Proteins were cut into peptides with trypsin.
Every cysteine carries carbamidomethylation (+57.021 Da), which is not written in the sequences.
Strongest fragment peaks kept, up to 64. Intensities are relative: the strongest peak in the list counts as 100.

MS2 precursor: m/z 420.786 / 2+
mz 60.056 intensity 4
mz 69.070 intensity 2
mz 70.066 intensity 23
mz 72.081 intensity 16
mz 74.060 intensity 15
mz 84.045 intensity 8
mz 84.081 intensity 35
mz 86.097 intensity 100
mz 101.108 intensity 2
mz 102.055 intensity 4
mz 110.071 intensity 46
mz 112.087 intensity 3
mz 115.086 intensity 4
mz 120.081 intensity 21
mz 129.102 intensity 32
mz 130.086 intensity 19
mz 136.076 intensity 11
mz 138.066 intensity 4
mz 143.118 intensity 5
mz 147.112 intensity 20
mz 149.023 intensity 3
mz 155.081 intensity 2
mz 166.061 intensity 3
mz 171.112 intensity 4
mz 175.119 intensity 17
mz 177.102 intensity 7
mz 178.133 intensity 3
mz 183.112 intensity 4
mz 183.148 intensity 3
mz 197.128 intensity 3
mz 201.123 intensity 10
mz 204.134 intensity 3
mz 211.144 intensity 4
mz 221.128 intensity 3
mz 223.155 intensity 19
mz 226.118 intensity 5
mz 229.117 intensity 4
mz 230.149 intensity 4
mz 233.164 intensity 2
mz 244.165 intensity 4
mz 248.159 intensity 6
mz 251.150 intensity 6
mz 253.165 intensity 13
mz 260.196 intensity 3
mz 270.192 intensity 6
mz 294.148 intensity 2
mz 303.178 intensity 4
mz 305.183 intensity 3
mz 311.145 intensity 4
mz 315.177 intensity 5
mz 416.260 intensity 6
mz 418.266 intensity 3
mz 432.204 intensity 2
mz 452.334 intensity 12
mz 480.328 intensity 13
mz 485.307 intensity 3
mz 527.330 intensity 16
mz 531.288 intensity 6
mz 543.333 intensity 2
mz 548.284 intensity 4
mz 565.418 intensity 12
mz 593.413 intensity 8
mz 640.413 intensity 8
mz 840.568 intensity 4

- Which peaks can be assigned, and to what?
  P immonium at 70.07, T immonium at 74.06, K-NH3 immonium at 84.08, L/I immonium at 86.10, K immonium at 101.11, R-NH3 immonium at 112.09, y_1-H2O+ at 129.10, y_1-NH3+ at 130.09, y_1+ at 147.11, y_2-H2O+ at 230.15, y_2+ at 248.16, b_2-NH3+ at 253.17, b_2+ at 270.19, a_4+ at 452.33, b_4+ at 480.33, a_5+ at 565.42, b_5+ at 593.41, p+ at 840.57

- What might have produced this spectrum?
  LRPLLTK
Certainty: 0.90
Close rivals: -

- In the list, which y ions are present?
  y1 and y2.